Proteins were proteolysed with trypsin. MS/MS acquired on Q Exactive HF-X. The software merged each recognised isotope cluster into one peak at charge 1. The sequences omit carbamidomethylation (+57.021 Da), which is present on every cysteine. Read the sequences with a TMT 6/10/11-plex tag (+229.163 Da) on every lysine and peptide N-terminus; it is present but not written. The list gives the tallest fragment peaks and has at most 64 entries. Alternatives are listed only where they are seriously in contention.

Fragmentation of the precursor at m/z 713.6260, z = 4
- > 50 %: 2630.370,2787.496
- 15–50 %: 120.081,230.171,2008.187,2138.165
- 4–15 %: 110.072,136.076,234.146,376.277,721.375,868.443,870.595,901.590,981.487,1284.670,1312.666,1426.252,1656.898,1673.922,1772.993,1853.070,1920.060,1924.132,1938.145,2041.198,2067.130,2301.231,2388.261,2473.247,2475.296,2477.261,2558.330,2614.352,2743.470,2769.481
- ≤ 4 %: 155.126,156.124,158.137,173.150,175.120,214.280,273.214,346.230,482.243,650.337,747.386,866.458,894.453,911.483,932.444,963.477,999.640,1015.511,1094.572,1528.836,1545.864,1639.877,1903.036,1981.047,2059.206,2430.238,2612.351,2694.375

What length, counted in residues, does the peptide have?
The peptide has 17 residues.

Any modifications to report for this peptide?
Yes, it has oxidation on M1.

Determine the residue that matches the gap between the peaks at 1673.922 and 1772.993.
The residue matching the gap of 99.071 is valine (V), residue mass 99.068.

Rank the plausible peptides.
M[Oxidation]SSYAFFVQTCREEHKK
Match probability: 99%
Also possible: none in contention

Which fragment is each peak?
- immonium H, 110.072
- immonium F, 120.081
- immonium Y, 136.076
- intact tag, 230.171
- y1+, 376.277
- b4-CH4SO+, 650.337
- b5-CH4SO+, 721.375
- b6-CH4SO+, 868.443
- y3+, 870.595
- b6+, 932.444
- y4+, 999.640
- b7-CH4SO+, 1015.511
- precursor++, 1426.252
- y8-NH3+, 1528.836
- y8+, 1545.864
- y9-NH3+, 1656.898
- y9+, 1673.922
- y10+, 1772.993
- y11-NH3+, 1903.036
- y11+, 1920.060
- y12+, 2067.130
- y13+, 2138.165
- y14+, 2301.231
- y15+, 2388.261
- y16+, 2475.296

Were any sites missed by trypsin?
Missed sites: 2, after R12 and K16.

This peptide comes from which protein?
High mobility group protein B1 (HMGB1, P09429), residues 13 to 29; number of other genes with the same peptide: 2.

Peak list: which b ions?
b6.